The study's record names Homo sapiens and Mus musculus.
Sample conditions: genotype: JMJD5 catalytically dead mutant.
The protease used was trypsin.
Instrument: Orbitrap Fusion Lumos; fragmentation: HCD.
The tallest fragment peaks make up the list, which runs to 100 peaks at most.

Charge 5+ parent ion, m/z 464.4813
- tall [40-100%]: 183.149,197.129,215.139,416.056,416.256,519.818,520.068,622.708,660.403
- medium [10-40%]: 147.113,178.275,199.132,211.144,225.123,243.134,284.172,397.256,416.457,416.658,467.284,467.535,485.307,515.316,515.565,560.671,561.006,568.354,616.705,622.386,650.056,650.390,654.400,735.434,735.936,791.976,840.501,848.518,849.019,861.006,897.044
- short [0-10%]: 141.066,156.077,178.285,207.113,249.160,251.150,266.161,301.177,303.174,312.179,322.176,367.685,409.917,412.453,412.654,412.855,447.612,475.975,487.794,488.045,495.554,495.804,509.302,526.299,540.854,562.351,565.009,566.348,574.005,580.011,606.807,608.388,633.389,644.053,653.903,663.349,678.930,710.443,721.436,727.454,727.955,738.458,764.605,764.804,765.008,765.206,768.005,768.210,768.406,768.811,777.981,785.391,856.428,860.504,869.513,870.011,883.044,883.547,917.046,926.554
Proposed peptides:
1. ELPLYARPIFLRLLPELHK (confidence 99%)
Mods: none; Calculated monoisotopic mass: 2317.3674 Da; Explained intensity: 40%; Bonds covered: 13 of 18; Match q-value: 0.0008; Protein: Long-chain fatty acid transport protein 4 (SLC27A4, Q6P1M0); Residues: 572-590; Neutral mass: 2317.370 Da; Stretches of unproven order: E1-L2, A6-R7, P8-I9, F10-R12
Peak annotations: 622.708 [y15^3+]; 215.139 [a2]; 660.403 [y16^3+]; 416.256 [y7-H2O^2+]; 416.056 [y17^5+]; 791.976 [b13^2+]; 568.354 [y14^3+]; 897.044 [b15^2+]; 735.936 [b12^2+ isotope]; 735.434 [b12^2+]; 849.019 [b14^2+ isotope]; 397.256 [y3]; 284.172 [y2]; 848.518 [b14^2+]; 147.113 [y1]; 225.123 [b2-H2O]; 243.134 [b2]; 199.132 [y3^2+]; 266.161 [y2-H2O]; 312.179 [y5^2+]; 526.299 [y4]; 633.389 [y10^2+]; 738.458 [y12^2+]; 322.176 [b3-H2O]; 303.174 [y5-H2O^2+]